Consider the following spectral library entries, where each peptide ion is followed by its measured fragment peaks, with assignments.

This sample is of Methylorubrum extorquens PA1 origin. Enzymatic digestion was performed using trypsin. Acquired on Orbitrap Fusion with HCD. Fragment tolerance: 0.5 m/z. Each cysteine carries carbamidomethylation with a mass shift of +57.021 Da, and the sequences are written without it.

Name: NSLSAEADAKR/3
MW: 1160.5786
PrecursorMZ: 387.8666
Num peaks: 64
111.0 132
115.1 111
129.1 762
131.1 632
147.1 249
155.1 139
156.0 243
157.0 368
159.1 531
166.8 145
173.1 820
174.1 473
175.1 762 y1
183.1 356
184.1 97
187.7 812 y5+++ or y3++
201.2 514
202.1 297
211.2 122
251.1 200
252.1 125
253.0 137
254.1 100
269.2 96
270.2 199
271.8 175
280.5 399
281.2 128
286.1 94
288.1 262
298.1 249
303.3 240 y2
315.5 107
323.2 102
336.3 663
341.3 99
343.5 121
345.3 433 y6++
346.5 102
357.0 186
360.9 96
366.7 155
374.4 713 y3
375.4 233 y3 isotope
380.9 637 y7++
415.6 114
420.9 124
424.5 814 y8++
464.3 97
472.6 180
481.4 99
487.2 97
489.3 483 y4
490.3 187 y4 isotope
560.4 999 y5
561.5 388 y5 isotope
671.6 143
672.5 121
689.5 673 y6
690.5 378 y6 isotope
760.6 357 y7
761.5 160 y7 isotope
847.6 232 y8
848.5 269
How sure: confident

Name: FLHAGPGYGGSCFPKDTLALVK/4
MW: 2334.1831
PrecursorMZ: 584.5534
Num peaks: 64
120.0 202
129.1 183 y1-H2O
136.0 999 Imm-Y
137.1 106
147.0 230 y1
171.0 133
185.1 94
201.3 131
215.3 106
227.3 107
233.1 83 a2
271.1 86
322.5 105
341.2 97
350.1 113
357.8 146
359.3 145 y3
383.3 81
398.3 237 b3
399.5 111
408.3 571
431.4 90
437.0 95
454.6 99
463.4 124
469.3 103 b4
484.2 98
492.3 197
493.1 216
503.2 100
526.4 102 b5 or y5-NH3
536.2 87
540.7 105
552.9 117
566.6 85
596.5 149
610.7 118
619.4 93
626.5 90 y6-H2O
627.5 96 y6-NH3
646.4 216 y11++
654.6 110
662.4 81 b7-H2O
679.6 144
680.4 849 b7
681.4 376 b7 isotope
690.3 115
713.1 111
717.6 166
718.7 805 y13++
719.4 82
747.0 793 y14++
747.6 746
748.6 91
792.0 138
828.8 120 y15++
843.5 83 b8
848.4 82
851.7 88
857.2 374 y16++
898.6 82
905.1 104
984.8 190 y9
985.8 98 y9 isotope
How sure: confident